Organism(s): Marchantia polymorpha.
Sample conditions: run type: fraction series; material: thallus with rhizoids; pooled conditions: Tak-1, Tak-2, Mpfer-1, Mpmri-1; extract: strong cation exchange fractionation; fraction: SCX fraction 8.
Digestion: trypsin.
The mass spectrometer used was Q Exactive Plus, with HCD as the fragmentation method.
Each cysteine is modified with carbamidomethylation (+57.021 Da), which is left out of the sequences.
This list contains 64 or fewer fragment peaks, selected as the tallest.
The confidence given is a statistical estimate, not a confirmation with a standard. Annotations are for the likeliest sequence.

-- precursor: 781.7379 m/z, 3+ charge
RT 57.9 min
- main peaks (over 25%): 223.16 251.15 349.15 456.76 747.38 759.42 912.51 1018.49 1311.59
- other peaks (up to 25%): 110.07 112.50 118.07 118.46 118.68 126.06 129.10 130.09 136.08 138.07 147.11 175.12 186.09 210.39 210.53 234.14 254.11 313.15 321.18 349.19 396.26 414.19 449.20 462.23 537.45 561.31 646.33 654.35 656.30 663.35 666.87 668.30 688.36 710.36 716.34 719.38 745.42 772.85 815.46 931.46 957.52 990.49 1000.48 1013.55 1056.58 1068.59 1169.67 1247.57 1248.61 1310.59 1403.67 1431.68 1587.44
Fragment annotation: 147.11 -> y1 | 234.14 -> y2 | 321.18 -> y3 | 815.46 -> y8 | 912.51 -> y9 | 456.76 -> y9^2+ | 1013.55 -> y10 | 663.35 -> y13^2+ | 646.33 -> b6 | 747.38 -> b7 | 931.46 -> b9 | 1018.49 -> b10 | 1431.68 -> b14 | 716.34 -> b14^2+ | 129.10 -> y1-H2O | 130.09 -> y1-NH3 | 654.35 -> y13-H2O^2+ | 1000.48 -> b10-H2O | 719.38 -> a7 | 990.49 -> a10 | 313.15 -> int PSQ | 414.19 -> int PSQT
Sequences that fit:
#1 RFPASSTPSSPSQTPPVNAISSK	very likely, 90%
Intensity explained: 44%
Backbone bonds with an ion: 10 of 22
Measured neutral mass: 2342.192 Da